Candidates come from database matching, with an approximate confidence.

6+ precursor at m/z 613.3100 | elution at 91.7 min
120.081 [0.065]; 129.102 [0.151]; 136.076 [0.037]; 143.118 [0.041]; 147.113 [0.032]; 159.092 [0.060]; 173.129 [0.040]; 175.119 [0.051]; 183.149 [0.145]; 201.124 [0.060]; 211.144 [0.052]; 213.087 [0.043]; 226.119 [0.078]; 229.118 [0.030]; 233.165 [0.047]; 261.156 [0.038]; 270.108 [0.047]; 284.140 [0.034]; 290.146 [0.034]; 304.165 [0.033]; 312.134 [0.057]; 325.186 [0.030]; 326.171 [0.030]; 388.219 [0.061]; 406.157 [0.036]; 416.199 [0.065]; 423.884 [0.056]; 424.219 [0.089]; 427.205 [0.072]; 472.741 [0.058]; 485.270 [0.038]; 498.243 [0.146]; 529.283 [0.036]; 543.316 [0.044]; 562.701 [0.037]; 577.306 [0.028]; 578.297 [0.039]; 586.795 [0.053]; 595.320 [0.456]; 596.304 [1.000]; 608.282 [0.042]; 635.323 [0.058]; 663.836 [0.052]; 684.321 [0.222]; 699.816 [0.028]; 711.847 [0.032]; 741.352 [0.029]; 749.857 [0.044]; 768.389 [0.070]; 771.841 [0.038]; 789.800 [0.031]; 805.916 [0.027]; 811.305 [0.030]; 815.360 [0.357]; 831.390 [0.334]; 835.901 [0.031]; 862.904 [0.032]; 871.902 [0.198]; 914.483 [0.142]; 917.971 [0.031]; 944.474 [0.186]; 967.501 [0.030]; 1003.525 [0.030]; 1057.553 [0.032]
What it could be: unknown
Observed mass: 3673.816 Da

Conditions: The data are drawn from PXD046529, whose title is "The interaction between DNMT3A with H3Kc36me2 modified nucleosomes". Derived from Homo sapiens. The sample: material: recombinant DNMT3A1 (1-427) in complex with H3Kc36me2 nucleosomes; treatment: EDC/sulfo-NHS cross-linking; extract: gel bands above DNMT3A1 1-427, tryptic digest. Protease: trypsin. Source instrument: Orbitrap Fusion Lumos.